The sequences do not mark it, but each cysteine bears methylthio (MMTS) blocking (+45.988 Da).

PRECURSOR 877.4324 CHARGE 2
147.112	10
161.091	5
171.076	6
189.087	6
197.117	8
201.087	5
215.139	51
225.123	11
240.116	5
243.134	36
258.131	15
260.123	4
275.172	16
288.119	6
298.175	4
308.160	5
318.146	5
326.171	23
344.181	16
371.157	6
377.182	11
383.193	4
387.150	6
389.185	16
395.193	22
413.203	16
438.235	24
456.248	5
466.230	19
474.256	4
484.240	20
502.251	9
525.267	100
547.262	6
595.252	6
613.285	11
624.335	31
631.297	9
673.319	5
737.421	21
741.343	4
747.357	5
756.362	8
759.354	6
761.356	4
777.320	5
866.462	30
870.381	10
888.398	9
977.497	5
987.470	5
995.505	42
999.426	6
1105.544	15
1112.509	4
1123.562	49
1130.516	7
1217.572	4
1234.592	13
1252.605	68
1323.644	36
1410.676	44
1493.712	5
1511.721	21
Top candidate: ELTSAEQQ[Deamidated]ELVSYQK
Confidence in the match: 0.99
Modified residues: deamidation on Q8 | Chemical formula: C75H120N18O30 | Theoretical neutral mass: 1752.8418 Da | Backbone bonds with an ion: 13 of 14 | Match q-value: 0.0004 | Protein: Aspartyl protease inhibitor (HPBE_LOCUS8003, A0A183FL91) | Location: 55-69 | Stretches of unproven order: E1-L2
What each peak is:
y1	147.112
y2	275.172
y3	438.235
y4	525.267
y5	624.335
y6	737.421
y7	866.462
y8	995.505
y9	1123.562
y10	1252.605
y11	1323.644
y12	1410.676
y13	1511.721
y13^2	756.362
b2	243.134
b3	344.181
b5	502.251
b6	631.297
b7	759.354
b8	888.398
b10	1130.516
y8-H2O	977.497
y9-H2O	1105.544
y10-H2O	1234.592
y13-H2O	1493.712
y13-H2O^2	747.357
b2-H2O	225.123
b3-H2O	326.171
b4-H2O	413.203
b5-H2O	484.240
b6-H2O	613.285
b7-H2O	741.343
b8-H2O	870.381
b9-H2O	999.426
b10-H2O	1112.509
a2	215.139
a5	474.256
int TS-CO	161.091
int TS-H2O	171.076
int TS	189.087
int AE	201.087
int TSA	260.123
int SAE	288.119
int EQQ[Deamidated]	387.150

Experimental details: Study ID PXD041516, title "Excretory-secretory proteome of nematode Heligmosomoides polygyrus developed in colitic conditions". Taxonomy: Heligmosomoides polygyrus bakeri. Proteins were proteolysed with trypsin. Spectrometer: LTQ Orbitrap Elite.